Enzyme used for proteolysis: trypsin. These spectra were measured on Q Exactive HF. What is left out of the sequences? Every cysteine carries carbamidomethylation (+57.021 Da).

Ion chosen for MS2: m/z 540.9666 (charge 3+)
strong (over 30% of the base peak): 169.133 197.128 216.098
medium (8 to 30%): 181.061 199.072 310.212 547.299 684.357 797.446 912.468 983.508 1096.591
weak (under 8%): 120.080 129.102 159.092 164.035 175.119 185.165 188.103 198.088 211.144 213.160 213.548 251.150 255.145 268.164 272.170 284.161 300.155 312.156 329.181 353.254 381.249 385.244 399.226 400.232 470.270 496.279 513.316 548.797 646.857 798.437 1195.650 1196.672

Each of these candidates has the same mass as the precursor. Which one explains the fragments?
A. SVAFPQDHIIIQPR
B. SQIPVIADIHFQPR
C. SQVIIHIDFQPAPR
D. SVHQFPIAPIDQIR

It's B: SQIPVIADIHFQPR.

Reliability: 99%
Fragment annotation:
* 175.119 = y1
* 272.170 = y2
* 400.232 = y3
* 547.299 = y4
* 684.357 = y5
* 797.446 = y6
* 399.226 = y6^2
* 912.468 = y7
* 983.508 = y8
* 1096.591 = y9
* 548.797 = y9^2
* 1195.650 = y10
* 646.857 = y11^2
* 216.098 = b2
* 329.181 = b3
* 255.145 = y2-NH3
* 198.088 = b2-H2O
* 199.072 = b2-NH3
* 312.156 = b3-NH3
* 188.103 = a2
* 169.133 = int(PV-CO)
* 185.165 = int(VI-CO)
* 197.128 = int(PV)
* 211.144 = int(IP)
* 213.160 = int(VI)
* 251.150 = int(IH)
* 300.155 = int(IAD)
* 310.212 = int(IPV)
* 381.249 = int(PVIA)
* 496.279 = int(PVIAD)
* 120.080 = imm. F